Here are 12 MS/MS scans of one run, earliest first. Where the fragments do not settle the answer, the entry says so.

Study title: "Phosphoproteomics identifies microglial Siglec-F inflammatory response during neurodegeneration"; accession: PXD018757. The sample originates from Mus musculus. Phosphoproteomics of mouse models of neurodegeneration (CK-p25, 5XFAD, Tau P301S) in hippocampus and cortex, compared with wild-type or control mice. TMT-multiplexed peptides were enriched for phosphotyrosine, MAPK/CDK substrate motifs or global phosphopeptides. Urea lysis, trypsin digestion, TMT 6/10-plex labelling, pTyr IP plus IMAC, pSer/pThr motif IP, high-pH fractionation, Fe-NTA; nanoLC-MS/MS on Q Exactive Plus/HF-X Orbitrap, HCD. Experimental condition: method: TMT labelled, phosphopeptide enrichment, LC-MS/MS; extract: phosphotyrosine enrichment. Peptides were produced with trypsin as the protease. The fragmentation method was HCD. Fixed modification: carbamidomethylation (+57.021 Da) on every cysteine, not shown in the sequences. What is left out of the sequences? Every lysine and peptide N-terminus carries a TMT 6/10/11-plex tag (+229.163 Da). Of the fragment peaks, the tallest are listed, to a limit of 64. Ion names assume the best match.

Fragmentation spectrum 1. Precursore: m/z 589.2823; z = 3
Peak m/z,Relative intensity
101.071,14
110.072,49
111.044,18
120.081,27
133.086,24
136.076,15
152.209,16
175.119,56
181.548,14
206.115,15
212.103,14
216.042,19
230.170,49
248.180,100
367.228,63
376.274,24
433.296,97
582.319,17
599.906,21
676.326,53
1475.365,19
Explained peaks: imm. Q (101.071), imm. H (110.072), imm. Y (136.076), imm. Y(ph) (216.042), intact tag (230.170), b1 (367.228), y1 (376.274), y2 (433.296), b3 (582.319), y3 (676.326)
Shortlist:
* HSQLS[Phospho]DLY[Phospho]GK (probable, 95%)
Elemental formula: C66[13C]8H120N16[15N]2O27P2; Residues whose order the peaks leave open: S2-Q3, L4-L7

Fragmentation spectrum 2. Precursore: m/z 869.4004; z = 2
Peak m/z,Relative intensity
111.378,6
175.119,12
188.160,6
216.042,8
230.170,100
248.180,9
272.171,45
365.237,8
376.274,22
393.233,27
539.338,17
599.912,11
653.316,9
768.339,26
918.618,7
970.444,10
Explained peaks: imm. Y(ph) (216.042), intact tag (230.170), a1 (365.237), y1 (376.274), b1 (393.233), y2 (539.338), b3 (653.316), b4 (768.339), y5 (970.444)
Shortlist:
* YMEDSTY[Phospho]YK (probable, 85%)
* YMEDS[Phospho]TYYK (unlikely, 5%)
These differ only in where the modification sits.
Elemental formula: C70[13C]8H115N12[15N]2O26PS; Residues whose order the peaks leave open: M2-E3, S5-Y7

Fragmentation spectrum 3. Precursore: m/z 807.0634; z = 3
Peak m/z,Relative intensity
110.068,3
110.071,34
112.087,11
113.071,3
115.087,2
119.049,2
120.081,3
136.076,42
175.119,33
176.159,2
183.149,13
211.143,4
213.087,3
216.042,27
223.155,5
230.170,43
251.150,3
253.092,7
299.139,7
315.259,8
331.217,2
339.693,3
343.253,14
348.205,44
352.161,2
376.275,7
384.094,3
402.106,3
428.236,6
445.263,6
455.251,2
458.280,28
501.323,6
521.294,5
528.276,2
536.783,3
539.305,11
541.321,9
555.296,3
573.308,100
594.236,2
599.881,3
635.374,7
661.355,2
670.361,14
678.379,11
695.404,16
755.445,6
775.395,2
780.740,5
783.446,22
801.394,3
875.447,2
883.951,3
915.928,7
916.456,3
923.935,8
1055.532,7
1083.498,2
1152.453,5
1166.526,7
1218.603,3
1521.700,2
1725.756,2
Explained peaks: imm. H (110.071), imm. R-NH3 (112.087), imm. Y (136.076), y1 (175.119), internal PI-CO (183.149), internal PI (211.143), internal DP (213.087), imm. Y(ph) (216.042), internal HI-CO (223.155), intact tag (230.170), internal HI (251.150), internal DH (253.092), a1 (315.259), y2 (331.217), y5-NH3²⁺ (339.693), b1 (343.253), y5²⁺ (348.205), internal VDH (352.161), internal Y[Phospho]GT-H2O (384.094), internal Y[Phospho]GT (402.106), y3-NH3 (428.236), y3 (445.263), y7²⁺ (455.251), b2 (458.280), internal HINR (521.294), y8-NH3²⁺ (528.276), y8²⁺ (536.783), y4-NH3 (541.321), b3-H2O (555.296), b3 (573.308), b4 (670.361), y5-NH3 (678.379), y5 (695.404), a5 (755.445), b5 (783.446), y14²⁺ (923.935), y8-NH3 (1055.532), b7 (1083.498), b8-H2O (1166.526), y9-NH3 (1218.603)
Shortlist:
* IDDPIY[Phospho]GTYYVDHINRR (confident, 98%)
Elemental formula: C103[13C]4H161N27[15N]O34P; Residues whose order the peaks leave open: Y6-G7, T8-Y9, V11-D12, H13-I14

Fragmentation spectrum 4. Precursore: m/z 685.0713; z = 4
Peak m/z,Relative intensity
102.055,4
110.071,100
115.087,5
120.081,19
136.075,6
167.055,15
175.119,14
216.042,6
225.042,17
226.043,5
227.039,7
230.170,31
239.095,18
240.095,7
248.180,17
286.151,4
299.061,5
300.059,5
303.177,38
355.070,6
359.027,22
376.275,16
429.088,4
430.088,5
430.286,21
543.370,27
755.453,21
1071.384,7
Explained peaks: imm. H (110.071), imm. F (120.081), imm. Y (136.075), y1 (175.119), imm. Y(ph) (216.042), intact tag (230.170), y2-NH3 (286.151), y2 (303.177), b2 (430.286), b3 (543.370), b5 (755.453), y8 (1071.384)
Shortlist:
* SLLPDHTSDNPFLHTY[Phospho]GDDQR (probable, 85%)
* something else (unlikely, 15%)
Elemental formula: C113[13C]4H175N31[15N]O42P; Residues whose order the peaks leave open: S1-L2, P4-D5, H6-L13, H14-D19

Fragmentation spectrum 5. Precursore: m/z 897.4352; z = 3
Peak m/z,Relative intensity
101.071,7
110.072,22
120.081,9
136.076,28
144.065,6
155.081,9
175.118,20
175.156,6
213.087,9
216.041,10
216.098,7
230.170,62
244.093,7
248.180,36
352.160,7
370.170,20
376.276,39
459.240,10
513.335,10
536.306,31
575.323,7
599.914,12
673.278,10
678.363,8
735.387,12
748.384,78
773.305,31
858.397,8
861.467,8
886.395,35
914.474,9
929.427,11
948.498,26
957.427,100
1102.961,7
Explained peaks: imm. Q (101.071), imm. Y (136.076), internal PG (155.081), internal PD (213.087), imm. Y(ph) (216.041), internal SQ (216.098), intact tag (230.170), internal PGSQ (370.170), y1 (376.276), b3 (459.240), y2 (536.306), y4 (748.384), b5 (773.305), a6 (858.397), y5 (861.467), b6 (886.395), a7 (929.427), y6 (948.498), b7 (957.427)
Shortlist:
* GGDY[Phospho]ALAPGSQTSDLSLPDCK (probable, 90%)
Elemental formula: C106[13C]8H183N26[15N]2O42PS; Residues whose order the peaks leave open: G1-D3, Y4-A5, P8-L15, P18-D19

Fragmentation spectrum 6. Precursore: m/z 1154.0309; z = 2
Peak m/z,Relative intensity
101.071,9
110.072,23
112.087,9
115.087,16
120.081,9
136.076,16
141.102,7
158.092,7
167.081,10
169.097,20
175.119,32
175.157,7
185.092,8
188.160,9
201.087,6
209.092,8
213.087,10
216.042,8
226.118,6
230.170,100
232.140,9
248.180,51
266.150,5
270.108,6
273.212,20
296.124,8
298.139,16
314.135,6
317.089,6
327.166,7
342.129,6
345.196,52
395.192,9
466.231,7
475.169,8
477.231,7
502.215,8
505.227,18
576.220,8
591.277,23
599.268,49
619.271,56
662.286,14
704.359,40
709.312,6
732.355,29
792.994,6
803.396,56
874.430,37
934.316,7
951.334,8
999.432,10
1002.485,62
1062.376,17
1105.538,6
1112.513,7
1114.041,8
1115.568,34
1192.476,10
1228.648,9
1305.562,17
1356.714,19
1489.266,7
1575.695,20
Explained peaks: imm. Q (101.071), imm. R-NH3 (112.087), imm. Y (136.076), y1-NH3 (158.092), y1 (175.119), imm. Y(ph) (216.042), intact tag (230.170), y2 (232.140), b1 (345.196), y3 (475.169), a2 (477.231), b2 (505.227), y4 (576.220), a3 (591.277), b3 (619.271), a4 (704.359), b4 (732.355), b5 (803.396), b6 (874.430), y7-NH3 (934.316), y7 (951.334), b7 (1002.485), y8-NH3 (1062.376), b8 (1115.568), y9 (1192.476), b9 (1228.648), y10 (1305.562), b10 (1356.714), y13 (1575.695)
Shortlist:
* DCNLAAQLLQCSQTY[Phospho]GR (confident, 99%)
Elemental formula: C89[13C]4H153N27[15N]O34PS2; Residues whose order the peaks leave open: C11-Q13

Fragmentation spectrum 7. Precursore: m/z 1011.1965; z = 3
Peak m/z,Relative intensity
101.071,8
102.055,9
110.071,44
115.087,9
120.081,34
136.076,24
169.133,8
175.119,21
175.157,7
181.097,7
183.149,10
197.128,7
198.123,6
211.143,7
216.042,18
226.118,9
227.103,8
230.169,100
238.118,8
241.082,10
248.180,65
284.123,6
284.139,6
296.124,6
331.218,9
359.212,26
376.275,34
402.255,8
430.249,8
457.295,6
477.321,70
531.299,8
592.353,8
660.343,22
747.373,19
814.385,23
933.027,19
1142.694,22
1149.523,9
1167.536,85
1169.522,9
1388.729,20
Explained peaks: imm. E (102.055), imm. F (120.081), imm. Y (136.076), internal PV-CO (169.133), internal PI-CO (183.149), internal PV (197.128), internal PI (211.143), imm. Y(ph) (216.042), intact tag (230.169), a1 (331.218), b1 (359.212), y1 (376.275), a2 (402.255), b2 (430.249), y2 (477.321), b3 (531.299), y3 (592.353), b4 (660.343), b5 (747.373), y14²⁺ (933.027), y9 (1142.694), b9-H2O (1149.523), b9 (1167.536)
Shortlist:
* EATESFASDPILY[Phospho]RPVAVALDTK (probable, 90%)
Elemental formula: C128[13C]8H218N29[15N]2O44P; Residues whose order the peaks leave open: F6-D9, P10-R14, P15-L20

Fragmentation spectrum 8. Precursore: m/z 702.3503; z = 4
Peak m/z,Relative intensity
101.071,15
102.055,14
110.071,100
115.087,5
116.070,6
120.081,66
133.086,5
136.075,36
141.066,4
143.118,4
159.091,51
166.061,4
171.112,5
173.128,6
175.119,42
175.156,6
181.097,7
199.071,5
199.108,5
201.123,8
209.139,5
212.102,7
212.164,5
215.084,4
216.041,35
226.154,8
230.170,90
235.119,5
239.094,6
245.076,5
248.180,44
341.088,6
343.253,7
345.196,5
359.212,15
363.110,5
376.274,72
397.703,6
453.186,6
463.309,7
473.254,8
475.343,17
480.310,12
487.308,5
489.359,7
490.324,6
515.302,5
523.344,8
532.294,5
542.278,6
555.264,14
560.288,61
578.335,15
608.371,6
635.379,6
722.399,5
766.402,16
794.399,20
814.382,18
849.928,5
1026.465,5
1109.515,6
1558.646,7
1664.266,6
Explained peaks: imm. E (102.055), imm. H (110.071), imm. Y (136.075), imm. W (159.091), y1 (175.119), imm. Y(ph) (216.041), intact tag (230.170), b1 (359.212), b5²⁺ (397.703), internal HWE (453.186), b2 (473.254), a3 (532.294), b3-H2O (542.278), b7²⁺ (555.264), b3 (560.288), a5 (766.402), b5 (794.399), b7 (1109.515)
Shortlist:
* ENSPHWEHVDLTDIY[Phospho]KER (probable, 85%)
* something else (unlikely, 15%)
Elemental formula: C116[13C]8H187N30[15N]2O40P; Residues whose order the peaks leave open: P4-H5, W6-E7, H8-E17

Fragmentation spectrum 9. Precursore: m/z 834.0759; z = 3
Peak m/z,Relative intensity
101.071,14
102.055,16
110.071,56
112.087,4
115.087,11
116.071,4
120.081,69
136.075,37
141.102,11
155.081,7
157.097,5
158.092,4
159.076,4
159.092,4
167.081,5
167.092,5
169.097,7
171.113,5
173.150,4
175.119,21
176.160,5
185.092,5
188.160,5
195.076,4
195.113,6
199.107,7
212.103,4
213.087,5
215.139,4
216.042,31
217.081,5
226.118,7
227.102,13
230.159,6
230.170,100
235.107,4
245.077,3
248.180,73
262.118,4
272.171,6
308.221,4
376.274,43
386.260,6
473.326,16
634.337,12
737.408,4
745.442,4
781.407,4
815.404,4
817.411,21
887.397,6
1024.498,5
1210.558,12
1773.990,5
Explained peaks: imm. E (102.055), imm. F (120.081), imm. Y (136.075), imm. Y(ph) (216.042), intact tag (230.170), y1 (376.274), b4 (634.337), b5 (781.407), y4 (817.411), b7 (1024.498), b9 (1210.558)
Shortlist:
* AFADFNEGEINFVPTY[Phospho]K (probable, 90%)
Elemental formula: C108[13C]8H169N22[15N]2O35P; Residues whose order the peaks leave open: A1-D4, N6-E7, G8-E9, I10-V13, P14-Y16

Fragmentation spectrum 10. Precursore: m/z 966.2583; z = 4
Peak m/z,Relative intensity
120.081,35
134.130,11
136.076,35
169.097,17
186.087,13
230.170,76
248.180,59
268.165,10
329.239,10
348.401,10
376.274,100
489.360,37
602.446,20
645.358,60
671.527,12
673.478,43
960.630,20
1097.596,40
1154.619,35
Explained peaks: imm. Y (136.076), internal AP (169.097), internal GQ (186.087), intact tag (230.170), internal PGL (268.165), y1 (376.274), y2 (489.360), y3 (602.446), b5 (645.358), y4 (673.478), y7 (960.630), b10 (1097.596), b11 (1154.619)
Shortlist:
* LGGGMPGLGQGPPTDAPAVDTAEQVY[Phospho]ISSLALLK (possible, 55%)
* something else (possible, 45%)

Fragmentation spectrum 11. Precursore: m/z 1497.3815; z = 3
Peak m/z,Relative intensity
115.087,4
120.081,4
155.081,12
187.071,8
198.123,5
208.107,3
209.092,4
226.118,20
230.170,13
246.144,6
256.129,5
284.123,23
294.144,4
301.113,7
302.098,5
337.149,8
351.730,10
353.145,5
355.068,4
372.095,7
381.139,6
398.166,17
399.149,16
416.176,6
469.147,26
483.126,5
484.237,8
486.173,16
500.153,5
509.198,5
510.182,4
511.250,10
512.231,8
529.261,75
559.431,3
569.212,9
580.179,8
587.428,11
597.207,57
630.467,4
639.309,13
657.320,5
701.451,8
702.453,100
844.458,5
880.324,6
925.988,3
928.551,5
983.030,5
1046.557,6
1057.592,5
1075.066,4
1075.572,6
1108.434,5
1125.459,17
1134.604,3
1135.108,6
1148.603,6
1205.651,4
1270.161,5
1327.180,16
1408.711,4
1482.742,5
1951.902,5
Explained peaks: imm. F (120.081), internal PG (155.081), internal GE (187.071), internal PQ-CO (198.123), internal PQ (226.118), intact tag (230.170), y2 (246.144), internal PGE (284.123), internal GEN (301.113), b2²⁺ (351.730), internal QY[Phospho] (372.095), internal PGEN (398.166), internal PQY[Phospho] (469.147), internal QY[Phospho]Q (500.153), y5-H2O (511.250), y5-NH3 (512.231), y5 (529.261), a1 (559.431), b1 (587.428), internal PQY[Phospho]Q (597.207), y6-H2O (639.309), y6 (657.320), b2 (702.453), b10²⁺ (844.458), b11²⁺ (925.988), b4 (928.551), b13²⁺ (1046.557), b5 (1057.592), b14²⁺ (1075.066), b14²⁺ M+1 (1075.572), y9-NH3 (1108.434), y9 (1125.459), b15²⁺ (1148.603), b18²⁺ (1327.180), b19²⁺ (1408.711)
Shortlist:
* KDPEERPTFEYLQGFLEDYFTATEPQY[Phospho]QPGENL (probable, 90%)
Elemental formula: C196[13C]8H296N43[15N]2O67P; Residues whose order the peaks leave open: P3-E4, R6-E10, L12-Q13, L16-D18, F20-E24, P25-Y27, P29-E31, N32-L33

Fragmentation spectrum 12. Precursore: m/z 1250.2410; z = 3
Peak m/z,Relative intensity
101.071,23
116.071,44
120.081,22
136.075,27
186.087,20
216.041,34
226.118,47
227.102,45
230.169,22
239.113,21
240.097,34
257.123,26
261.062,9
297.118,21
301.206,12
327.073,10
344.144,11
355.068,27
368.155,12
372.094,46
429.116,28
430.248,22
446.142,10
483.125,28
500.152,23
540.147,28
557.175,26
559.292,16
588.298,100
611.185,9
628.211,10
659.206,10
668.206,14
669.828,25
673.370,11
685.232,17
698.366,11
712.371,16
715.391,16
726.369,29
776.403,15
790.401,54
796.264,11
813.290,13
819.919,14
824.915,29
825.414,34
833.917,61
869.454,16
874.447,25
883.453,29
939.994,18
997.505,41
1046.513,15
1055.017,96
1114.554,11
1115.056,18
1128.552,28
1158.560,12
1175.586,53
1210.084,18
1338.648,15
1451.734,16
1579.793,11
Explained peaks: imm. Q (101.071), y1 (116.071), imm. F (120.081), imm. Y (136.075), internal GQ (186.087), imm. Y(ph) (216.041), y2-H2O (226.118), y2-NH3 (227.102), intact tag (230.169), internal QQ (257.123), b1 (301.206), internal LDD (344.144), internal QY[Phospho] (372.094), internal GQY[Phospho] (429.116), b2 (430.248), internal QY[Phospho]Q (500.152), internal GQY[Phospho]Q (557.175), b3 (559.292), b8²⁺ (588.298), internal QY[Phospho]QQ (628.211), b9²⁺ (669.828), b4-NH3 (698.366), b4 (715.391), b10²⁺ (726.369), b11²⁺ (790.401), b12-H2O²⁺ (824.915), b12-H2O²⁺ M+1 (825.414), b12²⁺ (833.917), b13-H2O²⁺ (874.447), b13²⁺ (883.453), b14²⁺ (939.994), b15²⁺ (997.505), b16-NH3²⁺ (1046.513), b16²⁺ (1055.017), b17²⁺ (1128.552), b8-NH3 (1158.560), b8 (1175.586), b18²⁺ (1210.084), b9 (1338.648), b10 (1451.734), b11 (1579.793)
Shortlist:
* AEERPTFDYLQSVLDDFYTATEGQY[Phospho]QQQP (probable, 85%)
* AEERPTFDYLQSVLDDFY[Phospho]TATEGQYQQQP (unlikely, 10%)
These differ only in where the modification sits.
Elemental formula: C161[13C]4H240N38[15N]O59P; Residues whose order the peaks leave open: P5-D8, T19-Q28